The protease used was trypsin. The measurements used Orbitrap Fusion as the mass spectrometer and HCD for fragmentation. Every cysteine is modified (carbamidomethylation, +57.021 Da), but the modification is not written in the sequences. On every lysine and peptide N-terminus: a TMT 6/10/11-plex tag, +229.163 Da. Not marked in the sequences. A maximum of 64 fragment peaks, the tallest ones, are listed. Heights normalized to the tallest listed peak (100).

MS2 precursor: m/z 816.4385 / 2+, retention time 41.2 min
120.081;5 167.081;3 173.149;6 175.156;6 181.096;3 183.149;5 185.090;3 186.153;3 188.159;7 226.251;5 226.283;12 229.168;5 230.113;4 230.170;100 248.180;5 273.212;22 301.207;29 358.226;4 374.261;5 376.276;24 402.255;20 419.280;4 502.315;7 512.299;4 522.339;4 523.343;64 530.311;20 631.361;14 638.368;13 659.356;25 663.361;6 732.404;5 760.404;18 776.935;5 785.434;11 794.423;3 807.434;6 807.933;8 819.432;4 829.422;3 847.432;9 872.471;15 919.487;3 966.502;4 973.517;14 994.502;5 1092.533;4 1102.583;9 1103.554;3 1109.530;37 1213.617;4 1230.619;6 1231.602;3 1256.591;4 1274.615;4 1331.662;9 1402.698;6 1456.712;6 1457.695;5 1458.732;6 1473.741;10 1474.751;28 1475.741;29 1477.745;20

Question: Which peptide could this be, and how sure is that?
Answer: ATQETSFDFK
Probability: 99%
Other possibilities: none

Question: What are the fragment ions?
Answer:
120.081,F immonium
230.113,TQ internal
230.170,tag ion
273.212,a1
301.207,b1
374.261,a2
376.276,y1
402.255,b2
502.315,a3
512.299,b3-H2O
523.343,y2
530.311,b3
631.361,a4
638.368,y3
659.356,b4
732.404,a5
760.404,b5
785.434,y4
807.434,precursor-H2O(2+)
807.933,precursor-NH3(2+)
829.422,b6-H2O
847.432,b6
872.471,y5
966.502,a7
973.517,y6
994.502,b7
1109.530,b8
1230.619,y8
1256.591,b9
1331.662,y9

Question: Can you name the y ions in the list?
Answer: y1, y2, y3, y4, y5, y6, y8 and y9.

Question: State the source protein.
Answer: Nucleolus and neural progenitor protein (NEPRO, Q6NW34), residues 323 to 332.

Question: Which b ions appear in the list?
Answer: b1, b2, b3, b4, b5, b6, b7, b8 and b9.

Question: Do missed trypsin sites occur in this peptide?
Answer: No.